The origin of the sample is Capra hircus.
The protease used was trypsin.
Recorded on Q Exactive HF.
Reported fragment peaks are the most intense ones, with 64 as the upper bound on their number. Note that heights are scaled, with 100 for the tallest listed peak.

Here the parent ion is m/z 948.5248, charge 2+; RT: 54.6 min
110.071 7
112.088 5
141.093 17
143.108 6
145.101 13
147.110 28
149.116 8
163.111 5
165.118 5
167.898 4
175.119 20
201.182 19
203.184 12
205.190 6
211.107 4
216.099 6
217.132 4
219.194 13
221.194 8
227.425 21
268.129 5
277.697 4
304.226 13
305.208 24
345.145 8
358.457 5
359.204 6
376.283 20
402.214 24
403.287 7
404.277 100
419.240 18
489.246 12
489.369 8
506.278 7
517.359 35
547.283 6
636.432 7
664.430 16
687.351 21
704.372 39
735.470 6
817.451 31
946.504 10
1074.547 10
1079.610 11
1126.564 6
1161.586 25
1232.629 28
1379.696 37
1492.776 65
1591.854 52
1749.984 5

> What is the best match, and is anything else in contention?
(itraq8)-VLFASQEIPTSPFR (near certain)

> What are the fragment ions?
imm(R-NH3) 112.088
y1 175.119
SQ internal 216.099
a1 376.283
y3-NH3 402.214
b1 404.277
y3 419.240
y4-NH3 489.246
a2 489.369
y4 506.278
b2 517.359
a3 636.432
b3 664.430
y6-NH3 687.351
y6 704.372
b4 735.470
y7 817.451
y8 946.504
y9 1074.547
b7 1079.610
y10 1161.586
y11 1232.629
y12 1379.696
y13 1492.776

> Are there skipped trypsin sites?
No.

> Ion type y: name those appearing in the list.
y1, y3, y4, y6, y7, y8, y9, y10, y11, y12 and y13.

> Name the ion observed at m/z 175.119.
m/z 175.119 is y1: the last residue (R), charge 1+.